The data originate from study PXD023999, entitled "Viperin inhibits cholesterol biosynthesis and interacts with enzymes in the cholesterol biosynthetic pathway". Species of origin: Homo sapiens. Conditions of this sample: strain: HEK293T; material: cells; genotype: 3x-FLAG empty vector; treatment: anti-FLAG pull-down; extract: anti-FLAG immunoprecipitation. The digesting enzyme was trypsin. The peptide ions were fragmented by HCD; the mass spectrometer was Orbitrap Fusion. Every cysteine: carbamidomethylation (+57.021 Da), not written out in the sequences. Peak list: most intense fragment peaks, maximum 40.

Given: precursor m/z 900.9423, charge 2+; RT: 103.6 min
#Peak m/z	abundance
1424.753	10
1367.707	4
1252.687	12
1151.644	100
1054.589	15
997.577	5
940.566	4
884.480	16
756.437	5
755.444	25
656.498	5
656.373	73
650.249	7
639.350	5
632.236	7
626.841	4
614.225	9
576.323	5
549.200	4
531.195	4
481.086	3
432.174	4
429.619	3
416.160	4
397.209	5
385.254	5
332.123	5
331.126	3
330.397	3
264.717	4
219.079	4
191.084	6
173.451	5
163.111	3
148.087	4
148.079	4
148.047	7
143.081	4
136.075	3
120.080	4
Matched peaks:
ion	m/z
y3	385.254
y6	656.373
y7	755.444
y8	884.480
y9	997.577
y10	1054.589
y11	1151.644
y11 2+	576.323
y12	1252.687
y12 2+	626.841
y13	1367.707
y14	1424.753
b2	219.079
b6	549.200
b7	650.249
y6-NH3	639.350
b5-H2O	416.160
b6-H2O	531.195
b7-H2O	632.236
a2	191.084
int. GTGD	331.126
int. PGLE	397.209
Best candidate: SMGTGDTPGLEVPSSPLR (99%)
PTMs: none
Monoisotopic mass: 1799.8724 Da
Share of listed intensity explained: 80%
Bond coverage: 11 of 17
Protein match: Zinc finger C3HC-type protein 1 (ZC3HC1, Q86WB0)
Residues: 381-398
Protein's organism: Homo sapiens
Order not fixed by the main ion series: S1-M2, G3-T4, P13-S15, P16-R18